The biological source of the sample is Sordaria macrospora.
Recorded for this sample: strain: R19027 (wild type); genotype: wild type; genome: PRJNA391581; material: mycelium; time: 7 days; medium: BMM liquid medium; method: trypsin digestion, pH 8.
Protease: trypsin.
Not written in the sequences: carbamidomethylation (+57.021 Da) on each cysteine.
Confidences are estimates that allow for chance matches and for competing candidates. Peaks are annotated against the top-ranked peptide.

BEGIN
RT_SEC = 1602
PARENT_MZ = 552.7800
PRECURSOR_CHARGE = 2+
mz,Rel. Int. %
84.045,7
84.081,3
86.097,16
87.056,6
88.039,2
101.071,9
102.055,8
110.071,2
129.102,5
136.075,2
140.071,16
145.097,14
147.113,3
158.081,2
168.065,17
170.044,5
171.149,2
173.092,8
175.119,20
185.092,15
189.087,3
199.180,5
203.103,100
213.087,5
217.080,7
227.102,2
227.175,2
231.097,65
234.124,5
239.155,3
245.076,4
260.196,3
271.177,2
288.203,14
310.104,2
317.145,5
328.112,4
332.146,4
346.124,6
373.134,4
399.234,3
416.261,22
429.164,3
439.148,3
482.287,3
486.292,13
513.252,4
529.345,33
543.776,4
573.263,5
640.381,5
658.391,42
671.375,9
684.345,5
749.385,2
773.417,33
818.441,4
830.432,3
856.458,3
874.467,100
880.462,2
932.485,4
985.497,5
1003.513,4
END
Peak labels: 84.045 [imm E-H2O] | 86.097 [imm L/I] | 88.039 [imm D] | 101.071 [imm Q] | 102.055 [imm E] | 175.119 [y1] | 189.087 [TD-CO internal] | 203.103 [a2] | 213.087 [b2-H2O] | 217.080 [TD internal] | 231.097 [b2] | 245.076 [DE internal] | 271.177 [y2-NH3] | 288.203 [y2] | 328.112 [ETD-H2O internal] | 332.146 [b3] | 346.124 [ETD internal] | 399.234 [y3-NH3] | 416.261 [y3] | 429.164 [b4-H2O] | 529.345 [y4] | 543.776 [prec-H2O++] | 640.381 [y5-H2O] | 658.391 [y5] | 773.417 [y6] | 856.458 [y7-H2O] | 874.467 [y7] | 985.497 [y8-H2O] | 1003.513 [y8]
Proposed peptide: TETDELQIR
Est. probability: 99%
Mass error: -0.4 ppm | Matched intensity: 73% | Cleavages seen: 8 of 8 | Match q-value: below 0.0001 | Protein match: Exosome complex component N-terminal domain-containing protein (SMACR_06183, A0A8S8ZRE4) | Organism: Sordaria macrospora | Neutral mass: 1103.545 Da | Order not shown by the fragments: none
Likely interfering peptide: TANFGQPEIK [z=2] - 147.113 [y1] | 173.092 [b2] | 260.196 [y2] | 486.292 [y4] | 671.375 [y6] | 818.441 [y7] | 932.485 [y8]